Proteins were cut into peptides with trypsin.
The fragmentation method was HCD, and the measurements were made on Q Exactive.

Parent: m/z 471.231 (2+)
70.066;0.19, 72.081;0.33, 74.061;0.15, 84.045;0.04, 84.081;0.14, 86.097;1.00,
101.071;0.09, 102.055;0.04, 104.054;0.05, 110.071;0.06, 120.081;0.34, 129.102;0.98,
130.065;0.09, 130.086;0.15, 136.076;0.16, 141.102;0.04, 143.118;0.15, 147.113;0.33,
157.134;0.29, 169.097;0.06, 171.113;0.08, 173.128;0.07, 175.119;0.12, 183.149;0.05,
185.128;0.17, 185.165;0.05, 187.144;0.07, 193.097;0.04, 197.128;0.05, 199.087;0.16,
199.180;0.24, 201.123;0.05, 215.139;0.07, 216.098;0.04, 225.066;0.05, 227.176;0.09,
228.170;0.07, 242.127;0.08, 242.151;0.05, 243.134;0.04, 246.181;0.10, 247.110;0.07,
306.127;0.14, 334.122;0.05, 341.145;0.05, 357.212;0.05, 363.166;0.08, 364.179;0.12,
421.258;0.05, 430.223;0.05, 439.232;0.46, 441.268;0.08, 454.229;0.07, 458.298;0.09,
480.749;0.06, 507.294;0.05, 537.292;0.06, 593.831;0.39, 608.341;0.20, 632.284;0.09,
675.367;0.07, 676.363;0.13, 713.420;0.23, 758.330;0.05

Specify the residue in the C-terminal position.
Lysine, written K.

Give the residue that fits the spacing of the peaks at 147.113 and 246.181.
The interval measures 99.068 and matches valine (V), residue mass 99.068.

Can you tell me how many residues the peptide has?
7 amino acid residues.

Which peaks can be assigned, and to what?
y(1) 147.113 | y(2) 246.181 | y(4) 507.294 | y(5) 608.341 | b(2) 334.122 | y(1)-H2O 129.102 | y(1)-NH3 130.086 | y(2)-H2O 228.170 | b(5)-CH4SO 632.284 | a(2) 306.127 | parent-CH4SO++ 439.232 | V immonium 72.081 | T immonium 74.061 | K-NH3 immonium 84.081 | M immonium 104.054 | F immonium 120.081

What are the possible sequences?
M(+15.99)WTNFVK, 0.98

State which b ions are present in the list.
b2.

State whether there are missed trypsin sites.
None present.